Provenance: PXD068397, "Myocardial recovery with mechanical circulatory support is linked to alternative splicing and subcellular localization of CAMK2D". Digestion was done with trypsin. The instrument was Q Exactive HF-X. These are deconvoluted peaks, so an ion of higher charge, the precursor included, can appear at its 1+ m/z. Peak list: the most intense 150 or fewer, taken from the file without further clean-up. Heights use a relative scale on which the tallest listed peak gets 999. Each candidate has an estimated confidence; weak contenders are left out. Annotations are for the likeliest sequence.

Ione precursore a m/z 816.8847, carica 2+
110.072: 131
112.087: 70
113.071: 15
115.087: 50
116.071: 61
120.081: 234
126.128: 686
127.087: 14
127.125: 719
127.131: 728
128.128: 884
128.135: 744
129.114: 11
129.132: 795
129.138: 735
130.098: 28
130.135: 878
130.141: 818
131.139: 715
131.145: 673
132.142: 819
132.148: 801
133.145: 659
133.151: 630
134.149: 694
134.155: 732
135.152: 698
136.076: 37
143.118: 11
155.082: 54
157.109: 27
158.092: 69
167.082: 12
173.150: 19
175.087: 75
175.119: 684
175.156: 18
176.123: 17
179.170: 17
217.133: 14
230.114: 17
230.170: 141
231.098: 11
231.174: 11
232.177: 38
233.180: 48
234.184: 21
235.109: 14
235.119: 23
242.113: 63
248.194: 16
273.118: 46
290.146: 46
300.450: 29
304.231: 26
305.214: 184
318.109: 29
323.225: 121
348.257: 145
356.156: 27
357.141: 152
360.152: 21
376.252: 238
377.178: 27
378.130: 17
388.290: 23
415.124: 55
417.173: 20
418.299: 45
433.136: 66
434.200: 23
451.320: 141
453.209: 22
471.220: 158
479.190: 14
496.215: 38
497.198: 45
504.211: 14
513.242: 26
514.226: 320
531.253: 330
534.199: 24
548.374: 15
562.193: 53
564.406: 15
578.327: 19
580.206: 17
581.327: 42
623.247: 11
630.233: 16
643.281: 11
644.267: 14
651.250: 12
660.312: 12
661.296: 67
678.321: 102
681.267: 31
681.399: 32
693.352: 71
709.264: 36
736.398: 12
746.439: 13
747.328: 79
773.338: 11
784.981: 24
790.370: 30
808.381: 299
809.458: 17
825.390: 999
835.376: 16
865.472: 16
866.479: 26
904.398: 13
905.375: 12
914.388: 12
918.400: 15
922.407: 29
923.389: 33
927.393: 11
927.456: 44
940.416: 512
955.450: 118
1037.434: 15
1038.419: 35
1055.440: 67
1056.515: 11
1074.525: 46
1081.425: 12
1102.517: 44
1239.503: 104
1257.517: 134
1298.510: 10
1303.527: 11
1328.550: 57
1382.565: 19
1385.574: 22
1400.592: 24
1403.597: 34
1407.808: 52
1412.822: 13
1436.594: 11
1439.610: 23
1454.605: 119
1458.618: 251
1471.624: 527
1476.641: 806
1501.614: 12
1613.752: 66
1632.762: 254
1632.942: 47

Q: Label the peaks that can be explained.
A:
y1: 175.119
y2: 290.146
y3: 377.178
y4: 434.200
y5: 531.253
y6: 678.321
y7: 825.390
y8: 940.416
y9: 1055.440
y10: 1257.517
b1: 376.252
b2: 578.327
b3: 693.352
b4: 808.381
b5: 955.450
b6: 1102.517
y1-H2O: 157.109
y1-NH3: 158.092
y2-NH3: 273.118
y3-NH3: 360.152
y4-NH3: 417.173
y5-H2O: 513.242
y5-NH3: 514.226
y6-H2O: 660.312
y6-NH3: 661.296
y8-H2O: 922.407
y8-NH3: 923.389
y9-H2O: 1037.434
y9-NH3: 1038.419
y10-H2O: 1239.503
b4-H2O: 790.370
a1: 348.257
a5: 927.456
a6: 1074.525
precursor: 1632.762
int(PG-CO): 127.087
int(PG): 155.082
int(PGS): 242.113
int(W(+15.99)D): 318.109
int(PGSD): 357.141
int(DDF): 378.130
int(W(+15.99)DD): 433.136
int(W(+15.99)DDF): 580.206
imm(R-NH3): 112.087
imm(F): 120.081
imm(R): 129.114
whole tag: 305.214
reporter: 126.128
reporter: 127.125
reporter: 127.131
reporter: 128.128
reporter: 128.135
reporter: 129.132
reporter: 129.138
reporter: 130.135
reporter: 130.141
reporter: 131.139
reporter: 131.145
reporter: 132.142
reporter: 132.148
reporter: 133.145
reporter: 133.151
reporter: 134.149
reporter: 134.155
reporter: 135.152
y1 iso1: 176.123

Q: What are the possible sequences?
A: (+304.21)-AW(+15.99)DDFFPGSDR
ID confidence: high

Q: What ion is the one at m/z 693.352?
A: m/z 693.352 corresponds to b3, i.e. the first 3 residues (AWD), charge 1+.

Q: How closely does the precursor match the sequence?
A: The mass error is +0.5 ppm, as the calculated m/z is 816.8843.

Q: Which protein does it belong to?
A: PRA1 family protein 3 (ARL6IP5, O75915), residues 10 to 20.

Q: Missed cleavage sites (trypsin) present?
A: There are none.